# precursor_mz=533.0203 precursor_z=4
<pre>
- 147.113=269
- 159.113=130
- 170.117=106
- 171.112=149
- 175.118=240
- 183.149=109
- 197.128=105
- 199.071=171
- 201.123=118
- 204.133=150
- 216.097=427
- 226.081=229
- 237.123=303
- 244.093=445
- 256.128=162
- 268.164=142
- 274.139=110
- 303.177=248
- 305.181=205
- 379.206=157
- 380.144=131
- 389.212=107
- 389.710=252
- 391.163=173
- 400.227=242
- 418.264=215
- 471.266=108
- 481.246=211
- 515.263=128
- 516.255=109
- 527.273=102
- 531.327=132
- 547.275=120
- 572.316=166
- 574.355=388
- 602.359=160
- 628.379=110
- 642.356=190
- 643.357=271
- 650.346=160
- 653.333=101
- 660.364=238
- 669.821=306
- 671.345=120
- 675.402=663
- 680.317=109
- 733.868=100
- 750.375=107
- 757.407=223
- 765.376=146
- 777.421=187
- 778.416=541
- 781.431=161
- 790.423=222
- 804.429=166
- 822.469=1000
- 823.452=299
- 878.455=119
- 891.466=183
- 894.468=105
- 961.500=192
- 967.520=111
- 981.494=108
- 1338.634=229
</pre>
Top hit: VATYDLKPEMSAYEIRDK [0.99]
Modified residues: none
Precursor mass error: +0.5 ppm
Intensity explained: 16%
Cleavages seen: 9 of 17
Assigned peaks: 147.113 y1, 531.327 y4, 660.364 y5, 894.468 y7, 981.494 y8, 1338.634 y11, 669.821 y11++, 733.868 y12++, 527.273 y13+++, 171.112 b2, 400.227 y3-H2O, 642.356 y5-H2O
Probable second peptide in the scan: NEFTGVLTGK (2+, m/z 533.28): 204.133 y2, 244.093 b2, 305.181 y3, 391.163 b3, 418.264 y4, 574.355 y6, 675.402 y7, 822.469 y8

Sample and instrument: Origin (species): Maribacter sp. MAR_2009_72. Recorded for this sample: strain: MAR_2009_72 (DSM 29384); material: cells; medium: HaHa_100V with 0.3 g/L casamino acids; treatment: galactose; dose: 2 g/L; time: harvest at OD600 0.25. Enzyme used for proteolysis: trypsin. The spectra come from Q Exactive HF, and fragmentation was by HCD.